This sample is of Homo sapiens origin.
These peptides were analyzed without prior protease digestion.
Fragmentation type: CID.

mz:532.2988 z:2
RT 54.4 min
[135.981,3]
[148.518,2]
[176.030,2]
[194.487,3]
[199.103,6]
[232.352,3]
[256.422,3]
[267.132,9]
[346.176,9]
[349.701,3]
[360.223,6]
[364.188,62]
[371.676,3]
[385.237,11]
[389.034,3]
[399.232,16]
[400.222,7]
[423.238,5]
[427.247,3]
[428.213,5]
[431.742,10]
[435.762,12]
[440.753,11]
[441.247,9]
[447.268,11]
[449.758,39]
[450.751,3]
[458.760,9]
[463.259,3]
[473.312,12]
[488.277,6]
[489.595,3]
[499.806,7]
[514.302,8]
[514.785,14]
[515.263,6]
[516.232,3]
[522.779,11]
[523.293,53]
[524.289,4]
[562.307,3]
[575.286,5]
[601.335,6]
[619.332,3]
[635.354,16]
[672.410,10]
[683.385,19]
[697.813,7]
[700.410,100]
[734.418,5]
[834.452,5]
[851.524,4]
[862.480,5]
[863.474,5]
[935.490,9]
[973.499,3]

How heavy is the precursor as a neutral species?
The m/z less the proton mass (1.00728), all multiplied by 2, is 1062.583 Da.

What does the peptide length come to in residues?
9 residues.

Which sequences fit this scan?
KTRTNVPTF (very strong, 99%)

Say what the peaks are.
700.410 -> b6 | 364.188 -> y3 | 523.293 -> precursor-H2O++ | 449.758 -> b8++ | 683.385 -> b6-NH3 | 399.232 -> b7++ | 440.753 -> b8-H2O++ | 672.410 -> a6 | 267.132 -> y2 | 346.176 -> y3-H2O | 441.247 -> b8-NH3++ | 935.490 -> y8 | 601.335 -> b5 | 834.452 -> y7 | 463.259 -> y4